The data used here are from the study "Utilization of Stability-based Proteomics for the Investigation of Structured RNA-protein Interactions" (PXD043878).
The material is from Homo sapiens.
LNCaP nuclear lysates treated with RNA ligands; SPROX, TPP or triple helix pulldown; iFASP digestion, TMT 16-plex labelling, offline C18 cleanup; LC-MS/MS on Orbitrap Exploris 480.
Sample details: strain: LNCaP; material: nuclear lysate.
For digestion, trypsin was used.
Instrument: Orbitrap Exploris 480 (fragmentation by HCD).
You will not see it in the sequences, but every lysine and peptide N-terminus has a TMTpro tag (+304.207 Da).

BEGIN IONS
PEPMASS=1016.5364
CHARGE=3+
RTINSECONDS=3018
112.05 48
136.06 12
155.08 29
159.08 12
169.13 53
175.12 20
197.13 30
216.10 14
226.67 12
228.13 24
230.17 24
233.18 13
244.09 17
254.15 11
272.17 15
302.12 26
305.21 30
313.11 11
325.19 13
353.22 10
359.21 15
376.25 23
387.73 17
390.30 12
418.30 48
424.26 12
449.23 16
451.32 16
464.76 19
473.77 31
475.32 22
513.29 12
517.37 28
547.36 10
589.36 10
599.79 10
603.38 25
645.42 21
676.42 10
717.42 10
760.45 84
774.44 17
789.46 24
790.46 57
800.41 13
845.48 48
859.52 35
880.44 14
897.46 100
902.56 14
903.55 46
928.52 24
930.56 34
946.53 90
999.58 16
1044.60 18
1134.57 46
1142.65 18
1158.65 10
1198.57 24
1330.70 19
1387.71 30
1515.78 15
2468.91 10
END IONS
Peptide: AVQGGGATPVVGAVQGPVPGM(ox)PPMTQAPR
Confidence: fairly confident, 90%
Also possible: -
Formula: C126[13C]7H220N36[15N]2O39S2
Calculated mass: 3046.6017 Da
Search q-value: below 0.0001
Protein match: U1 small nuclear ribonucleoprotein A (SNRPA, P09012)
Residues: 124-152
Species: Homo sapiens
Peaks accounted for:
175.12 → y1
272.17 → y2
800.41 → y7
897.46 → y8
449.23 → y8^2
1198.57 → y11
599.79 → y11^2
376.25 → b1
475.32 → b2
603.38 → b3
717.42 → b5
774.44 → b6
845.48 → b7
946.53 → b8
1142.65 → b10
880.44 → y8-NH3
1134.57 → y11-CH4SO
1330.70 → y13-CH4SO
1387.71 → y14-CH4SO
1515.78 → y15-CH4SO
928.52 → b8-H2O
228.13 → internal-VGA
254.15 → internal-GPV
302.12 → internal-PGM(ox)
353.22 → internal-PVVG
424.26 → internal-PVVGA
305.21 → whole tag